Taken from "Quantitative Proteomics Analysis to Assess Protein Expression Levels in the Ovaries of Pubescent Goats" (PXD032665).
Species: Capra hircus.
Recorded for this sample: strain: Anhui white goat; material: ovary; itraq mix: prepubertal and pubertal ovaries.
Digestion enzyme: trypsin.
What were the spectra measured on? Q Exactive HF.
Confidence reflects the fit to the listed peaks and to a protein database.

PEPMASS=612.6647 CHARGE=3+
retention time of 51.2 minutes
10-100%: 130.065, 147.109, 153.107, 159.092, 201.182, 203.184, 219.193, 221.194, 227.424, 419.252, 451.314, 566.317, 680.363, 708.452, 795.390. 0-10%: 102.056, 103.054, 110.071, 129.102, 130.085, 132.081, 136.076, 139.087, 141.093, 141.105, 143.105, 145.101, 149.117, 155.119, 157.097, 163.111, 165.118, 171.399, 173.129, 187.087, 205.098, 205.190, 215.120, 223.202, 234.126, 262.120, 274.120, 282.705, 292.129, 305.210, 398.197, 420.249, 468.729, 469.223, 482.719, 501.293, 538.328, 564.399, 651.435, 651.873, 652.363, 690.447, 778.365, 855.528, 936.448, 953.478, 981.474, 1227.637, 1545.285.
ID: [iTRAQ8plex]-NFNDWFGSIK[iTRAQ8plex]
Posterior probability: 99%
Modifications: an iTRAQ 8-plex tag on the N-terminus and an iTRAQ 8-plex tag on K10
Calculated mass: 1834.9827 Da
Mass error: -5.7 ppm
Share of listed intensity explained: 57%
Bonds covered: 9 of 9
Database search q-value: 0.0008
Neutral mass: 1834.972 Da
Residues whose order the peaks leave open: none
Peak annotations: y1 (451.31), y2 (564.40), y2++ (282.71), y3 (651.44), y4 (708.45), y5 (855.53), b1 (419.25), b2 (566.32), b3 (680.36), b4 (795.39), b5 (981.47), y4-H2O (690.45), b4-NH3 (778.37), a2 (538.33), a3 (652.36), a5 (953.48), internal FG (205.10), internal FGS-H2O (274.12), internal FGS (292.13), W immonium (159.09), tag ion (305.21)